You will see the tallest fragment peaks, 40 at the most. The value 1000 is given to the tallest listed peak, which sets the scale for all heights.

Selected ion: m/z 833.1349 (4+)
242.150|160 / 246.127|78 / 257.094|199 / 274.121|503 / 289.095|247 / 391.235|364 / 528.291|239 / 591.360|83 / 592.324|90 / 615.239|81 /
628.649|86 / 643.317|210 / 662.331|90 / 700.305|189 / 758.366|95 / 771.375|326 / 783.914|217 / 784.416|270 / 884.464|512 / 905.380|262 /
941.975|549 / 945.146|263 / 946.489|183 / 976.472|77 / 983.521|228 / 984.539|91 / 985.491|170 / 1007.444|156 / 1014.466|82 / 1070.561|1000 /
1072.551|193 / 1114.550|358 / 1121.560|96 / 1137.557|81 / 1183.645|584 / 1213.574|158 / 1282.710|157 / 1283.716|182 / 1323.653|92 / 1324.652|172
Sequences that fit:
  IC(cam)QDMKEPEDNSPNTC(cam)QVISVIQDHPFK, probability 90%
PTMs: carbamidomethylation on C2 and carbamidomethylation on C16
Formula: C140H221N39O49S3
Precursor mass error: -1.7 ppm
Protein: Hemogen (HEMGN, Q9BXL5)
Residues: 190-217
Marked peaks: 242.15 is internal IQ; 246.13 is a2; 274.12 is b2; 289.10 is internal C(cam)Q; 391.24 is y3; 528.29 is y4; 592.32 is y10++; 615.24 is b10-NH3++; 643.32 is y5; 700.31 is internal PNTC(cam)QV; 771.38 is y6; 884.46 is y7; 905.38 is b7; 941.98 is y16++; 983.52 is y8; 985.49 is y17++; 1070.56 is y9; 1183.65 is y10; 1282.71 is y11; 1283.72 is y11 13C

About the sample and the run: Sample organism: Homo sapiens. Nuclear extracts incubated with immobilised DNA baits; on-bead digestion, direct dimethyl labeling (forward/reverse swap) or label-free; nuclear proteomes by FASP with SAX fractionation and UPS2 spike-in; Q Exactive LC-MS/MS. Experimental condition: strain: K562; treatment: none (nuclear proteome); extract: nuclear extract, FASP digest; method: label-free, SAX fractionation; fraction: SAX pH 4. Peptides were produced with trypsin as the protease. MS2 fragmentation method: HCD.